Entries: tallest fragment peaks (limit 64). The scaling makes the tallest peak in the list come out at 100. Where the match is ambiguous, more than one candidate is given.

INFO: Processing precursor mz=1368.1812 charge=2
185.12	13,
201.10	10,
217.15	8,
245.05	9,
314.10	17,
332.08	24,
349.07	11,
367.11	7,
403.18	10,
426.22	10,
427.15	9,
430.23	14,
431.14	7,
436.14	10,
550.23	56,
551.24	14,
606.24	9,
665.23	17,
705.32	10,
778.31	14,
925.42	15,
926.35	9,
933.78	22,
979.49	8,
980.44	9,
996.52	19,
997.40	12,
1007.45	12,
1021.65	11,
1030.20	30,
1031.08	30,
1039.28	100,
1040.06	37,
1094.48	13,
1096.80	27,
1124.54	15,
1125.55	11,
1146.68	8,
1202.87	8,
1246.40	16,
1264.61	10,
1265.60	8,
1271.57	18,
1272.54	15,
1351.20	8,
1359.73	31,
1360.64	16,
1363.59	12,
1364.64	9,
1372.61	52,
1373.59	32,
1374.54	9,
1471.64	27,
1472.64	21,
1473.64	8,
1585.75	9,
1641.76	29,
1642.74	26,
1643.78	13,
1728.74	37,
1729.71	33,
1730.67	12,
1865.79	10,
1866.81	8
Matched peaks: y1 +R(+10) 185.12 | y3 +MS 403.18 | y4 +F 550.23 | y5 +D 665.23 | y6 +I 778.31 | y7 +F 925.42 | y8 +A 996.52 | y9 +Q 1124.54 | y10 +F 1271.57 | y11 +T 1372.61 | y12 +V 1471.64 | y14 +GL 1641.76 | y15 +S 1728.74 | y16 +H 1865.79 | y18++ +PN 1039.28 | y19++ +D 1096.80 | y21++ +LV 1202.87 | b2 +IM 245.05 | b3 +S 332.08 | b9 1007.45 | b10 +S 1094.48 | b12 +GL 1264.61 | b13 +V 1363.59 | b3-H2O 314.10 | a2 217.15 | y4 13C 551.24 | y7 13C 926.35 | y8 13C 997.40 | y9 13C 1125.55 | b12 13C 1265.60 | y10 13C 1272.54 | b13 13C 1364.64 | y11 13C 1373.59 | y12 13C 1472.64 | y14 13C 1642.74 | y15 13C 1729.71 | y16 13C 1866.81
Match: IMSLVDPNHSGLVTFQAFIDFMSR(+10), high
PTMs: a heavy SILAC label on R24 | Calculated mass: 2734.3486 Da | Precursor mass error: -0.3 ppm | Share of listed intensity explained: 67% | Organism: Homo sapiens | Observed mass: 2734.348 Da

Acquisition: In terms of species, the sample is from Homo sapiens. The mass spectrometer used for acquisition was Orbitrap Fusion. Fragment masses are of low resolution, good to about 0.5 m/z.